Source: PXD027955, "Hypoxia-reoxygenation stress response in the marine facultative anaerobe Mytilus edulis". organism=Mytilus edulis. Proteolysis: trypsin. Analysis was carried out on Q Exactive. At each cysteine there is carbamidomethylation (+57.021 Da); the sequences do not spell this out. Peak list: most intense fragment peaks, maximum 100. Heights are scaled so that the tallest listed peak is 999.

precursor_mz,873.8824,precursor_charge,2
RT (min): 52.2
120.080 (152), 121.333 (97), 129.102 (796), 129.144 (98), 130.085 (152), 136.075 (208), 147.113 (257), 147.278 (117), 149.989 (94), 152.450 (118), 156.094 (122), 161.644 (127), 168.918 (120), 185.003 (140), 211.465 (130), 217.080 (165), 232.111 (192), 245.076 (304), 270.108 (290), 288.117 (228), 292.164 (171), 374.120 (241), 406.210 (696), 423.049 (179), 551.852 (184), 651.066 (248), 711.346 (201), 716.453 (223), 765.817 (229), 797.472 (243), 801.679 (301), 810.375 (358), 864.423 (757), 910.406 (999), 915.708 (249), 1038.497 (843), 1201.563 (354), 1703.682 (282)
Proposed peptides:
* ATDEEYKNNFECVK: 90%
Modifications: only the fixed ones
Precursor mass error: -3.7 ppm
Bonds covered: 6 of 13
Protein's organism: Mytilus edulis
Measured neutral mass: 1745.750 Da
Order taken from the database: A1-D3, N8-E11, C12-V13
Fragment assignments: 910.406 -> y7; 1038.497 -> y8; 129.102 -> y1-H2O; 406.210 -> y3; 1201.563 -> y9; 270.108 -> b3-H2O; 147.113 -> y1; 374.120 -> int. DEE; 288.117 -> b3; 136.075 -> imm. Y; 120.080 -> imm. F; 130.085 -> y1-NH3